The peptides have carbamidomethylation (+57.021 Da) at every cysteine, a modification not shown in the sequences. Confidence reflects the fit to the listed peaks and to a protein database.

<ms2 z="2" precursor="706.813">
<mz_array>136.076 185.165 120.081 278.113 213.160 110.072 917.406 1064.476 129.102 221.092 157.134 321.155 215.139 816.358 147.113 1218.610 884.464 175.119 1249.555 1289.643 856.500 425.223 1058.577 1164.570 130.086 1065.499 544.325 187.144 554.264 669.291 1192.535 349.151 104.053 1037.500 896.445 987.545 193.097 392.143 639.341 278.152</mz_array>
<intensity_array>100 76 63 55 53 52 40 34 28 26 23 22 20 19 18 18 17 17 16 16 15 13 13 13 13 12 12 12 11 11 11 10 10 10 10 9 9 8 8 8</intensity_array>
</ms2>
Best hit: YGGAFTFDEFMK, very strong, 99%
Elemental formula: C67H89N13O19S
Matched intensity: 56%
Bond coverage: 11 of 11
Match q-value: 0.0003
From protein: Medium-chain acyl-CoA ligase ACSF2, mitochondrial (NEMVEDRAFT_v1g237955, A7RFX5)
Protein's organism: Nematostella vectensis
Order taken from the database: none
Fragment annotation:
| m/z | ion |
|---|---|
| 104.053 | imm. M |
| 120.081 | imm. F |
| 129.102 | y1-H2O+ |
| 130.086 | y1-NH3+ |
| 136.076 | imm. Y |
| 147.113 | y1+ |
| 193.097 | a2+ |
| 221.092 | b2+ |
| 278.113 | b3+ |
| 278.152 | y2+ |
| 321.155 | a4+ |
| 349.151 | b4+ |
| 392.143 | int. FDE |
| 425.223 | y3+ |
| 554.264 | y4+ |
| 669.291 | y5+ |
| 816.358 | y6+ |
| 917.406 | y7+ |
| 1064.476 | y8+ |
| 1192.535 | y10+ |
| 1249.555 | y11+ |

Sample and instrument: organism=Nematostella vectensis. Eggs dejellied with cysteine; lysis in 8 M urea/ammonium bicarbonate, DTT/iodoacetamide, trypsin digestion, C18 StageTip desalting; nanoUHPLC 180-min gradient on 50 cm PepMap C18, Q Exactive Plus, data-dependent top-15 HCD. Protease used: trypsin. Where isotope peaks gave a fragment's charge, it was converted to its singly charged m/z.